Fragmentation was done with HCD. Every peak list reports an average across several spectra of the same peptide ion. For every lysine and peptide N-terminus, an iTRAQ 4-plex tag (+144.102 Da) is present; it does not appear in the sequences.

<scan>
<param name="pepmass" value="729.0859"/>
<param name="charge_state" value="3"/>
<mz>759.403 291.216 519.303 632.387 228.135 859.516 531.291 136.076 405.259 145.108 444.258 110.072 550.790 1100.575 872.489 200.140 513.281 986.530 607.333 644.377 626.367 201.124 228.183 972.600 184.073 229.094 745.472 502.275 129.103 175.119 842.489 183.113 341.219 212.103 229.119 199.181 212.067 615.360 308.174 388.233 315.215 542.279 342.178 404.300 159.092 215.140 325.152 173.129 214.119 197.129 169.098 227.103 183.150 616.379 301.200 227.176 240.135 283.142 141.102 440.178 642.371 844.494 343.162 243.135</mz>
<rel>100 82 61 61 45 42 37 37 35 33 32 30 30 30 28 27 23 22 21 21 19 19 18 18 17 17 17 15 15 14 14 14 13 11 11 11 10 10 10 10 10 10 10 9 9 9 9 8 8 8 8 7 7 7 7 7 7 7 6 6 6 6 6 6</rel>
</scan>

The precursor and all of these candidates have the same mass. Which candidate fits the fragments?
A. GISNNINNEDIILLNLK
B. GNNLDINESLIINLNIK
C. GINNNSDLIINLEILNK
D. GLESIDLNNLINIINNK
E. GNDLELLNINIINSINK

It is D, GLESIDLNNLINIINNK. Looking at matched b and y ions, we get 4 for A, 3 for B, 3 for C, 15 for D and 2 for E.

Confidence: 99%
Peak assignments:
b6 759.403
y1 291.216
y3 519.303
y4 632.387
LN internal 228.135
y6 859.516
b4 531.291
y2 405.259
cleaved tag 145.108
b3 444.258
b9 1100.575
b7 872.489
LN-CO internal 200.140
b4-H2O 513.281
b8 986.530
b5 644.377
b5-H2O 626.367
SI internal 201.124
y7 972.600
NN internal 229.094
y5 745.472
y3-NH3 502.275
y6-NH3 842.489
SI-H2O internal 183.113
NLI internal 341.219
ID internal 229.119
LI-CO internal 199.181
y4-NH3 615.360
y2-NH3 388.233
b2 315.215
LNN internal 342.178
LE-CO internal 215.140
SI-CO internal 173.129
a5 616.379
LI internal 227.176
a7 844.494
DLN internal 343.162
LE internal 243.135